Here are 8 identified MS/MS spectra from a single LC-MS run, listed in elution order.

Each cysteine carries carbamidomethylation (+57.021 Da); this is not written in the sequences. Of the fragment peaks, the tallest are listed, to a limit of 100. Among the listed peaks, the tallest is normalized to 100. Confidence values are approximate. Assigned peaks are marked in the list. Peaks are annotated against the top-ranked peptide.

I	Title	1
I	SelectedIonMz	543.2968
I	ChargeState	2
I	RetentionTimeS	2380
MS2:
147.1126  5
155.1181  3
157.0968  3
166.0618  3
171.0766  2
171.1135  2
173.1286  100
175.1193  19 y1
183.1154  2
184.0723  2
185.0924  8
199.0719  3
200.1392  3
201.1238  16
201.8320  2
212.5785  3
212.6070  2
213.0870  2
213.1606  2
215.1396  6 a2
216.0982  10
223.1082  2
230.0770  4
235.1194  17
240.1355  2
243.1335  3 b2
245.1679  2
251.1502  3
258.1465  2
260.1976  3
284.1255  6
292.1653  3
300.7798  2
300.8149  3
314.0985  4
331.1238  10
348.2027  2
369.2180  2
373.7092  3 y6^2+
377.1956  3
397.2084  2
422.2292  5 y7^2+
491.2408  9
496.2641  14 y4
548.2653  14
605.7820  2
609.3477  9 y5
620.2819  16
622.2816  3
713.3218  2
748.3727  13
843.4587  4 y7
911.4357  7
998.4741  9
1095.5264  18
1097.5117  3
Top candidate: IEPHLPSHR
Estimated confidence: secure
Another precursor seems to contribute: TVTNDPSYKENAMR (3+, m/z 542.59): b2 201.12, y3 377.20, y4 491.24, y5 620.28, y7 911.44, y8 998.47, y9 1095.53

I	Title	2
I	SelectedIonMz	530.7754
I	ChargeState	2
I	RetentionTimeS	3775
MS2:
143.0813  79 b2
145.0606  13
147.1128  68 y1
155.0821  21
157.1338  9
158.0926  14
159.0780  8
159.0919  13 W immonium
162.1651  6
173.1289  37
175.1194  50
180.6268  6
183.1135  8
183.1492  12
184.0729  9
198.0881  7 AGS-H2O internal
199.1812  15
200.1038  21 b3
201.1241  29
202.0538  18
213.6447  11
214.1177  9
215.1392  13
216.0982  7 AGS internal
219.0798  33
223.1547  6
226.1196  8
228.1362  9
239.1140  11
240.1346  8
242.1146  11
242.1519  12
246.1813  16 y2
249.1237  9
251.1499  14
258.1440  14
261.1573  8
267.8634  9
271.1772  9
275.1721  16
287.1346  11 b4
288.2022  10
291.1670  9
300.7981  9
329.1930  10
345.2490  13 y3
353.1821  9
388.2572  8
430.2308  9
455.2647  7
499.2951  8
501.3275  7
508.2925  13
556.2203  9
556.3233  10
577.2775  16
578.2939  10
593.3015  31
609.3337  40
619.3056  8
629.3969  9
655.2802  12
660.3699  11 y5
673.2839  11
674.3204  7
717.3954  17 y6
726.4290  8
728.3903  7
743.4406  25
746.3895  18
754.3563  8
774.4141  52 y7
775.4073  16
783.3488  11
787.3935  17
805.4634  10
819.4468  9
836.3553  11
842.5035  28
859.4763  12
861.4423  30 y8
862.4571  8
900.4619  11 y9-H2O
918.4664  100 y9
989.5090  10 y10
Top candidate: AAGSGGWEVVK
Estimated confidence: secure
Another precursor seems to contribute: AM[Oxidation]VNLQIQK (2+, m/z 530.80): b2 219.08, y2 275.17, y3 388.26, y5 629.40, y6 743.44, y7 842.50

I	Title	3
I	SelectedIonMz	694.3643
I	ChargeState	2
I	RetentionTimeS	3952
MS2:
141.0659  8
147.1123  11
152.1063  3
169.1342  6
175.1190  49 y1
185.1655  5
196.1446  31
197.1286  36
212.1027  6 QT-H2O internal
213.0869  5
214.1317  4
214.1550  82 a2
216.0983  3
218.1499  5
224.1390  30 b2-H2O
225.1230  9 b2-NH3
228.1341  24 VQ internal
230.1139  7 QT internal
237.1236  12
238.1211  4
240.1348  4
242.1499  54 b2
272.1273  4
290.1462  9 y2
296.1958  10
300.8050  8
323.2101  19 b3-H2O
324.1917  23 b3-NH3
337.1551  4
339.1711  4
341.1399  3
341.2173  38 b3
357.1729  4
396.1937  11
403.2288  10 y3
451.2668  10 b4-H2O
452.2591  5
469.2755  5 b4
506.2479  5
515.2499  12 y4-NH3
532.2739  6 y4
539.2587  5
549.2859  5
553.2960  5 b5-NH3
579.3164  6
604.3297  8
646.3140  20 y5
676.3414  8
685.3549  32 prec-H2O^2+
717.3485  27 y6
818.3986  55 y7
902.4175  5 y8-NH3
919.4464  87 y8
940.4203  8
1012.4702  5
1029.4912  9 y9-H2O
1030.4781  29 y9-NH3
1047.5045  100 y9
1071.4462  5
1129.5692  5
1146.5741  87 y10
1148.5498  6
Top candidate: QLVQTTANELDR
Estimated confidence: secure

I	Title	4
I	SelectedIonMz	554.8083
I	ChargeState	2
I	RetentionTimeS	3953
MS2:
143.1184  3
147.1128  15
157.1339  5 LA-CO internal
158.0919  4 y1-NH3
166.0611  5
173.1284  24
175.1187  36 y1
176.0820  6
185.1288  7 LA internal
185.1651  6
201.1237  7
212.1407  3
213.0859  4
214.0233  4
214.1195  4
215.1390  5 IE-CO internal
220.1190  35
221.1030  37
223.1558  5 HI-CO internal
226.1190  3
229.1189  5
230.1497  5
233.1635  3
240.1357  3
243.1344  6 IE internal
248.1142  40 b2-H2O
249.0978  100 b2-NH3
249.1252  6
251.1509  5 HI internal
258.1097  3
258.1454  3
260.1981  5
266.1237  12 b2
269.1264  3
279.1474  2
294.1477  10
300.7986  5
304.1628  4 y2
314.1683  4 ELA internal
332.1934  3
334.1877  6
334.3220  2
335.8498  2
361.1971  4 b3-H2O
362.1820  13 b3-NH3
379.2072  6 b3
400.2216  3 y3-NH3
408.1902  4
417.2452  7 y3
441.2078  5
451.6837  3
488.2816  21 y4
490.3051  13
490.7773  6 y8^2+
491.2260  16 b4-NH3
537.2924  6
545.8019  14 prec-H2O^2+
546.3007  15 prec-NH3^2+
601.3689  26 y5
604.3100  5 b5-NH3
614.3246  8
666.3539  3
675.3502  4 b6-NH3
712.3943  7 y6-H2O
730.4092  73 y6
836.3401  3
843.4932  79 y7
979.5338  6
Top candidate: QHIELALER
Estimated confidence: secure

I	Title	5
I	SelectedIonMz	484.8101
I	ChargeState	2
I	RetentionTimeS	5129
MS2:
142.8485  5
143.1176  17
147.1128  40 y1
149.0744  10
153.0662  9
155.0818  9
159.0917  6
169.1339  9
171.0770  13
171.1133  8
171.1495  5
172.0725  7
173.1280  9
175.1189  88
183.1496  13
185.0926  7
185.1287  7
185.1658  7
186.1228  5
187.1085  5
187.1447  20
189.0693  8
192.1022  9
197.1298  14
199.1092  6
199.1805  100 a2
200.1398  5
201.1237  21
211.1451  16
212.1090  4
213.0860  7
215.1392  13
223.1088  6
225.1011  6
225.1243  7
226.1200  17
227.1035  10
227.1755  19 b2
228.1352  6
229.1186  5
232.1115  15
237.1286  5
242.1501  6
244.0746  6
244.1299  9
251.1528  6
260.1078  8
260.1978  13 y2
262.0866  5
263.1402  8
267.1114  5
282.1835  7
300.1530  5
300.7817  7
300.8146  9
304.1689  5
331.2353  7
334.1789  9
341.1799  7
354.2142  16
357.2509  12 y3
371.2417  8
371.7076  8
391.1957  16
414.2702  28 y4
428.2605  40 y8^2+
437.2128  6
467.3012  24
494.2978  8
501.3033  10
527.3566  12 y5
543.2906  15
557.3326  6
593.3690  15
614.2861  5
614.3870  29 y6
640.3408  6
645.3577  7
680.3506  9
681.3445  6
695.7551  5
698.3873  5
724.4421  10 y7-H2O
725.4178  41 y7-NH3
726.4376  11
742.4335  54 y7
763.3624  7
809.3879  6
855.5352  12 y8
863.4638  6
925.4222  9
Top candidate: LIQSLGPLK
Estimated confidence: secure
Another precursor seems to contribute: KTVTAM[Oxidation]DVVYALK (3+, m/z 485.61): y3 331.24, y4 494.30, b5 501.30, y5 593.37, b7 763.36

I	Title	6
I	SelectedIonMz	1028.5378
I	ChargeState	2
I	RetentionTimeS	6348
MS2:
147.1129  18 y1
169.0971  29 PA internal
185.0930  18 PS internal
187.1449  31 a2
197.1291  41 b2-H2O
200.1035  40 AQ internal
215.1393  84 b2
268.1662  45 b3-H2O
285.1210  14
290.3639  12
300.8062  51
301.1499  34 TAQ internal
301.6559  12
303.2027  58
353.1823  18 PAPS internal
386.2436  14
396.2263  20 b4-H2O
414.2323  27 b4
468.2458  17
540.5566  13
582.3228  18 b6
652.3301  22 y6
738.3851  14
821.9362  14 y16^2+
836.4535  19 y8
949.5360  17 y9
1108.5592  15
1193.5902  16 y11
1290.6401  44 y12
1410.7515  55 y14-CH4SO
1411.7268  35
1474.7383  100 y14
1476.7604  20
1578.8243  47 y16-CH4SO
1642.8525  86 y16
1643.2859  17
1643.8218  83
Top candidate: LTAQPAPSPEDLALSM[Oxidation]GTIK
Estimated confidence: probable

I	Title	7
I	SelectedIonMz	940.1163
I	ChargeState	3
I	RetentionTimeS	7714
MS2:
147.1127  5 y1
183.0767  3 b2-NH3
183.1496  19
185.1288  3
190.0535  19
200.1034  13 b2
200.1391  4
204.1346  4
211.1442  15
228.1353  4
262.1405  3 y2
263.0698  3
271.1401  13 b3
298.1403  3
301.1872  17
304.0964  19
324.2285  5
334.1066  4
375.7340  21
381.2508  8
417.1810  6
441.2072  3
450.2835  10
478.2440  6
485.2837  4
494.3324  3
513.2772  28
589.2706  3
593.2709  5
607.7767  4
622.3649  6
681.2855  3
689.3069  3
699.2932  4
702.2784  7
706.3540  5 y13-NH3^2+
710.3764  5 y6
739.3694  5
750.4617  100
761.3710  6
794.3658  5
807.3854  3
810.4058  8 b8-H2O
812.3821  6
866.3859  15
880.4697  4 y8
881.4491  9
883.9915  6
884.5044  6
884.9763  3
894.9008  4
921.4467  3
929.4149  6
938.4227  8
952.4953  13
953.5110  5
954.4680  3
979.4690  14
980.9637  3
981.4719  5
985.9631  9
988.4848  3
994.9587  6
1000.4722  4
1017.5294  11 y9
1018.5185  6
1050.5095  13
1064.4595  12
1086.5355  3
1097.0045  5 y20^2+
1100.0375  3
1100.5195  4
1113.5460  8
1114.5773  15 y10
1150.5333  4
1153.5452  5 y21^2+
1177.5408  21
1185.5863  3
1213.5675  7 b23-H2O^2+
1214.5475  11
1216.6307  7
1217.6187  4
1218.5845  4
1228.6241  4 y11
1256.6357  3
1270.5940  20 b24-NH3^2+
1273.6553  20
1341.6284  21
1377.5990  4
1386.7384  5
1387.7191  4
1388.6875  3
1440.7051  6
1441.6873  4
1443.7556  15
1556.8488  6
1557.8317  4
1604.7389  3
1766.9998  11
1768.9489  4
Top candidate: AQALEISDGFDQDSLNPHGISTFIDK
Estimated confidence: probable

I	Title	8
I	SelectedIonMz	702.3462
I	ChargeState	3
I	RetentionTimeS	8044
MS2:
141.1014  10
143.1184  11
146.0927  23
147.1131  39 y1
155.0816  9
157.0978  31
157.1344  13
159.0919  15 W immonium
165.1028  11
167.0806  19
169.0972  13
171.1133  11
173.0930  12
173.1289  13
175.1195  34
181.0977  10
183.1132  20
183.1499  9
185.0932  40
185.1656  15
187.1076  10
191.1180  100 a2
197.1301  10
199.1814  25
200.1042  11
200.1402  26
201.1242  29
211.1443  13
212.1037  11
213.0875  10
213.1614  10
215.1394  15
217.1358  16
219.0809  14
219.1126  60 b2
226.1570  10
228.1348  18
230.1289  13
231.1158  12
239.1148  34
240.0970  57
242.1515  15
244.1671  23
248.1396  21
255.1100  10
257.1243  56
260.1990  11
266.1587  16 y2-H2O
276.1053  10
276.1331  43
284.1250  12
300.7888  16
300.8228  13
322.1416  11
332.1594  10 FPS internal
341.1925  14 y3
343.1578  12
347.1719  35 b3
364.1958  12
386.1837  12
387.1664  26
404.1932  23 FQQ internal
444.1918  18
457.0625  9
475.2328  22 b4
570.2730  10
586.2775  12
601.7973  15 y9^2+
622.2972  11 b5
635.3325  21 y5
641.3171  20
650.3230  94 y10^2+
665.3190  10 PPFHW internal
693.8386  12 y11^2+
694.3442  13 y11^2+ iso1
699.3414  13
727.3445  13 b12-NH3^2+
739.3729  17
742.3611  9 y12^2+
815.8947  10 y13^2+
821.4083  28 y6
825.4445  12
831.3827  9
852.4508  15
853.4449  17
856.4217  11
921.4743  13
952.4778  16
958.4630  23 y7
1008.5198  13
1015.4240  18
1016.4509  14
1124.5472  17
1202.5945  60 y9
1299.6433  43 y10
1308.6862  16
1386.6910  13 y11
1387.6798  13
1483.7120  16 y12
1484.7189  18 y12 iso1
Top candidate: AFQQFPSPPFHWFFGHK
Estimated confidence: secure

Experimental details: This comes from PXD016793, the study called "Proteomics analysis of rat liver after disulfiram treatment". Species: Rattus norvegicus. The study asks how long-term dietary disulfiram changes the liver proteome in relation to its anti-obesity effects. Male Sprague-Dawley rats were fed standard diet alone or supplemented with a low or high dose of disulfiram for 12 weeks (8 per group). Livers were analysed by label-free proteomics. Digested with trypsin. Fragmentation by HCD; spectra measured on Q Exactive.